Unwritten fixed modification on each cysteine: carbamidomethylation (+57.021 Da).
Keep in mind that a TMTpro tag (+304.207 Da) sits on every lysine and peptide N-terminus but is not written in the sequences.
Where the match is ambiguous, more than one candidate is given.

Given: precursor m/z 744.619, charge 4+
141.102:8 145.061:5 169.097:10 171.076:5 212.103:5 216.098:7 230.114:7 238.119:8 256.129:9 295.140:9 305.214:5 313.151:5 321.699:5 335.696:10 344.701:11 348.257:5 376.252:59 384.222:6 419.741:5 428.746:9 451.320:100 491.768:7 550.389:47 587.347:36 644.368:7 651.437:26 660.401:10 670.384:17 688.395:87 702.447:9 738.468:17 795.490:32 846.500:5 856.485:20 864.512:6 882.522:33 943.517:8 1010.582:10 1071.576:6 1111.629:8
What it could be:
  APNTPASGAN[Deamidated]GDGSM[Oxidation]SQTQSGSTVK: 0.95
Modifications: deamidation on N10 and oxidation on M15 | Chemical formula: C108[13C]14H201N31[15N]4O48S | Matched intensity: 88% | Bond coverage: 14 of 24 | Source protein: Protease 1 (P15636) | Precursor neutral mass: 2974.447 Da | Stretches of unproven order: P2-N3, P5-A6, G8-A9, N10-Q17
Fragment assignments:
141.102 8 int(PA-CO)
145.061 5 int(SG)
169.097 10 int(PA)
171.076 5 n/a
212.103 5 int(PN)
216.098 7 int(NT)
230.114 7 int(QT)
238.119 8 int(PAS-H2O)
256.129 9 int(PAS)
295.140 9 int(PNT-H2O)
305.214 5 tag ion
313.151 5 int(PNT)
321.699 5 n/a
335.696 10 n/a
344.701 11 n/a
348.257 5 a1
376.252 59 b1
384.222 6 n/a
419.741 5 n/a
428.746 9 n/a
451.320 100 y1
491.768 7 n/a
550.389 47 y2
587.347 36 b3
644.368 7 n/a
651.437 26 y3
660.401 10 a4
670.384 17 b4-H2O
688.395 87 b4
702.447 9 n/a
738.468 17 y4
795.490 32 y5
846.500 5 n/a
856.485 20 b6
864.512 6 y6-H2O
882.522 33 y6
943.517 8 b7
1010.582 10 y7
1071.576 6 b9
1111.629 8 y8

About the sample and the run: Sample origin: Mus musculus. Recorded for this sample: extract: streptavidin-enriched biotinylated proteins; fraction: fraction 5. Digestion protease: trypsin. Tandem mass spectra were obtained by HCD.